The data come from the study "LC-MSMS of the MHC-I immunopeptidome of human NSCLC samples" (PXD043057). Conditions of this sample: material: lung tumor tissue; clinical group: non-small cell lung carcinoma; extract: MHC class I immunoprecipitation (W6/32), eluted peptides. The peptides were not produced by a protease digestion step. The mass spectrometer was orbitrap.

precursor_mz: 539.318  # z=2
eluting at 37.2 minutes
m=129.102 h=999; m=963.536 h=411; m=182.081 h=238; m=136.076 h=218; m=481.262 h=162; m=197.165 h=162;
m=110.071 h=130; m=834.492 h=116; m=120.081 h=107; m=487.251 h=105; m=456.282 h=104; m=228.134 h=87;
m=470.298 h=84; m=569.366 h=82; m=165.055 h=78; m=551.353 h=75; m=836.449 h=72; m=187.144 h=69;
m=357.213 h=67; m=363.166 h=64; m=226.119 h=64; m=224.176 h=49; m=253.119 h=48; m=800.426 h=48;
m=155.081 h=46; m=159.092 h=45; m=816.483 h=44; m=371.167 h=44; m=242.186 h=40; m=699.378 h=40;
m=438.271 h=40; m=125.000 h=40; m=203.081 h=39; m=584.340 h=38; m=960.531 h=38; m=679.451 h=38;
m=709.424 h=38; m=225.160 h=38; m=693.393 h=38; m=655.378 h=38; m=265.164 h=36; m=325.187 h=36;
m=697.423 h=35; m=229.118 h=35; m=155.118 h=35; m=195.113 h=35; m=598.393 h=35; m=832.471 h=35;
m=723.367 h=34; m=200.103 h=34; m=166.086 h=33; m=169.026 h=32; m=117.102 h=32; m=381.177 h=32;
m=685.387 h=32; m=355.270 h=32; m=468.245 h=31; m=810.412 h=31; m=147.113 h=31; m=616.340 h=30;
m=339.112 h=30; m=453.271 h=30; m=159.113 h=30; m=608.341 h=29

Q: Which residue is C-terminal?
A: Tyrosine (Y)

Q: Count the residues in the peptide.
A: Number of residues: 9.

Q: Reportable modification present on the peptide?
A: No modification to report.

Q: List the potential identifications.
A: KLLDKVQAY
Probability correct: 0.99

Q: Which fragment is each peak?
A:
| m/z | ion |
|---|---|
| 182.081 | y1 +Y |
| 253.119 | y2 +A |
| 381.177 | y3 +Q |
| 608.341 | y5 +KV |
| 723.367 | y6 +D |
| 836.449 | y7 +L |
| 242.186 | b2 +KL |
| 355.270 | b3 +L |
| 470.298 | b4 +D |
| 598.393 | b5 +K |
| 363.166 | y3-H2O |
| 224.176 | b2-H2O |
| 225.160 | b2-NH3 |
| 453.271 | b4-NH3 |
| 679.451 | b6-H2O |
| 357.213 | internal LDK |
| 456.282 | internal LDKV |
| 136.076 | immonium Y |

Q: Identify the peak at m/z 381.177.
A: Peak at m/z 381.177, assigned y3: the last 3 residues (QAY), charge 1+.

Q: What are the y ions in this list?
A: y1, y2, y3, y5, y6 and y7.

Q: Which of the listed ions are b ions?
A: b2, b3, b4 and b5.